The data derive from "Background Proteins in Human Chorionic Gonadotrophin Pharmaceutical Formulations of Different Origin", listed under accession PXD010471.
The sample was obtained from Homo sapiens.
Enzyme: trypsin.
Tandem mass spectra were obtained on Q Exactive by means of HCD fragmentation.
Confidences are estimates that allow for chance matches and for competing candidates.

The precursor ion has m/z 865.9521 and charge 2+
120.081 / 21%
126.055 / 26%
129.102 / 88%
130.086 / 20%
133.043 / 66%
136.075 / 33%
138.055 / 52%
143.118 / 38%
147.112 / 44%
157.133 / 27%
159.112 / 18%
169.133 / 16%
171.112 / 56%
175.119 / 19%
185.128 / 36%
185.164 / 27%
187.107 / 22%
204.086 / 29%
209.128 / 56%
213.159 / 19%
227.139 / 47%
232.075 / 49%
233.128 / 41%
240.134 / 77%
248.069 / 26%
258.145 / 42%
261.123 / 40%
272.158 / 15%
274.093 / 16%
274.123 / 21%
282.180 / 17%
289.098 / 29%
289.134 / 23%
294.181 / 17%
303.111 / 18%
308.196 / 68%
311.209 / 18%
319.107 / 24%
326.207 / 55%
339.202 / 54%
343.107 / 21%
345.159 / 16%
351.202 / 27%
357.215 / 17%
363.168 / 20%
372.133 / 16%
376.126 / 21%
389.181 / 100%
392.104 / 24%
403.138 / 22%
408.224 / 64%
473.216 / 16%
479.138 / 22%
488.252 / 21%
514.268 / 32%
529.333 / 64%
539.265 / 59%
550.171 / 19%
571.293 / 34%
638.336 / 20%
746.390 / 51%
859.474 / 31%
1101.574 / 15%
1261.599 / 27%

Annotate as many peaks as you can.
y1-H2O (129.102), y1-NH3 (130.086), imm C(cam) (133.043), a2 (143.118), y1 (147.112), b2 (171.112), b3-H2O (240.134), b3 (258.145), b4-H2O (339.202), b4 (357.215), C[+57.0215]NQ internal (403.138), y5 (529.333), y7 (746.390), y8 (859.474), y10 (1101.574), y11 (1261.599)

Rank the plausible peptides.
1. AVSVIC[+57.0215]NQLGC[+57.0215]PTAIK | very strong, 99%

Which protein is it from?
Scavenger receptor cysteine-rich type 1 protein M130 (CD163, Q86VB7), residues 84 to 99.

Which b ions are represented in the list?
b2, b3 and b4.

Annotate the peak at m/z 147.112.
The peak at m/z 147.112 comes from y1, that is, the last residue (K), charge 1+.